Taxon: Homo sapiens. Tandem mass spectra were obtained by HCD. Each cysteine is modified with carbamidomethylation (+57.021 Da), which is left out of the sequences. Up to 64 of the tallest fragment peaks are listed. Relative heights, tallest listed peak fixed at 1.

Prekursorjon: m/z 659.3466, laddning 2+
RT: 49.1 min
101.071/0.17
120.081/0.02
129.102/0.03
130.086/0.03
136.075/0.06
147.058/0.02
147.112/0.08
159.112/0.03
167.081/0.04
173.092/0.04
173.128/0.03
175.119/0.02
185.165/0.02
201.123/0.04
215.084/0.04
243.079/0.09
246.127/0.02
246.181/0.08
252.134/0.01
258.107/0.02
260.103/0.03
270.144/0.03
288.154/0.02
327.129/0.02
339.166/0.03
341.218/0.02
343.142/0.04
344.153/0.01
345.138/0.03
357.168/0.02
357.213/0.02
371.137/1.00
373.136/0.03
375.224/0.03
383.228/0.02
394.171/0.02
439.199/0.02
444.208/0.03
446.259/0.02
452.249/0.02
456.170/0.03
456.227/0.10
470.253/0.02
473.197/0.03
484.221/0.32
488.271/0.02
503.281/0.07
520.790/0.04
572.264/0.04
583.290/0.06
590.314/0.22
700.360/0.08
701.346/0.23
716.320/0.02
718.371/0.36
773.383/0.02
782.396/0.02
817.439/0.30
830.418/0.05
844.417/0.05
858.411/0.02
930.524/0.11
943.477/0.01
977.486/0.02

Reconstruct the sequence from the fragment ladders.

Precursor m/z 659.3466, charge 2+, neutral mass 1316.679 Da.

y ladder as read from the C-terminus, with water plus a proton (19.018) as the base:
y1 147.112: +128.094 = K
y2 246.181: +99.069 = V
y3 375.224: +129.043 = E
y4 446.259: +71.035 = A
y5 503.281: +57.022 = G
y6 590.314: +87.033 = S
y7 718.371: +128.057 = Q
y8 817.439: +99.068 = V
y9 930.524: +113.085 = L/I
Last y ion to whole peptide (MH+): 387.16 = an open gap

These steps get as far as [387.16 Da]LVQSGAEVK, leaving the gaps open. I and L are not distinguished.

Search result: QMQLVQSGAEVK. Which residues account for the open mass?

Gap 387.16 -> QMQ (387.158)
Peptide mass: 1316.676 Da (calculated).

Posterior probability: 0.99
Identified fragments:
- a(1), 101.071
- y(1)-H2O, 129.102
- y(1)-NH3, 130.086
- y(1), 147.112
- b(2)-NH3, 243.079
- y(2), 246.181
- int GAE, 258.107
- b(2), 260.103
- int QLV, 341.218
- int QSGA, 344.153
- int SGAE, 345.138
- y(3)-H2O, 357.213
- b(3)-NH3, 371.137
- y(3), 375.224
- y(4), 446.259
- b(4)-NH3, 484.221
- y(5), 503.281
- y(10)-H2O^2, 520.790
- b(5)-NH3, 583.290
- y(6), 590.314
- y(7)-H2O, 700.360
- y(7)-NH3, 701.346
- y(7), 718.371
- y(8), 817.439
- y(9), 930.524